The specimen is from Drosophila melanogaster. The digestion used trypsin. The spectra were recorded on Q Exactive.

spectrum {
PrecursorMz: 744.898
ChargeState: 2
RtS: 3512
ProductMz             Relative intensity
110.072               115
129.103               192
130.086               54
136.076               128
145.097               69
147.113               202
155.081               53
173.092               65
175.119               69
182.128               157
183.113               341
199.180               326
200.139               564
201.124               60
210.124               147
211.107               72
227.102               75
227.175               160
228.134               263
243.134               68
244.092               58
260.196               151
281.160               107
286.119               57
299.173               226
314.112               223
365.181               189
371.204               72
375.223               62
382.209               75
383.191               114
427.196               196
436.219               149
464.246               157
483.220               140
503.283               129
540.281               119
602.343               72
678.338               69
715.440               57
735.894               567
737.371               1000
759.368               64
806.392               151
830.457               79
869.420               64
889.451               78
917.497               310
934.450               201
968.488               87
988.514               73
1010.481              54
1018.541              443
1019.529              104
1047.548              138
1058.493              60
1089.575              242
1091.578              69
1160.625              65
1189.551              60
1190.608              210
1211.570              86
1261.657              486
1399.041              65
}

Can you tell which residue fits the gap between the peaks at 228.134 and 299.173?
A residue mass of 71.037, that of alanine (A), matches the observed gap of 71.039.

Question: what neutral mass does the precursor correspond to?
1487.781 Da, which is the difference m/z − 1.00728 multiplied by 2.

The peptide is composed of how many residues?
Length: 14 residues.

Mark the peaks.
m/z 147.11: y1 +K
m/z 260.20: y2 +I
m/z 375.22: y3 +D
m/z 503.28: y4 +Q
m/z 602.34: y5 +V
m/z 715.44: y6 +L
m/z 830.46: y7 +D
m/z 917.50: y8 +S
m/z 1018.54: y9 +T
m/z 1089.58: y10 +A
m/z 1190.61: y11 +T
m/z 1261.66: y12 +A
m/z 228.13: b2 +QV
m/z 299.17: b3 +A
m/z 129.10: y1-18
m/z 130.09: y1-17
m/z 210.12: b2-18
m/z 211.11: b2-17
m/z 281.16: b3-18
m/z 382.21: b4-18
m/z 383.19: b4-17
m/z 869.42: b9-18
m/z 968.49: b10-18
m/z 1211.57: b12-18
m/z 200.14: a2
m/z 735.89: precursor-18^2
m/z 145.10: internal AT-28
m/z 155.08: internal AT-18
m/z 173.09: internal AT
m/z 244.09: internal QD

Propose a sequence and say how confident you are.
QVATATSDLVQDIK [0.99]

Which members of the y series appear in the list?
y1, y2, y3, y4, y5, y6, y7, y8, y9, y10, y11 and y12.

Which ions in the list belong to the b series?
b2 and b3.

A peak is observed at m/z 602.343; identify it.
The peak at m/z 602.343 is the ion y5, which here means the last 5 residues (VQDIK), charge 1+.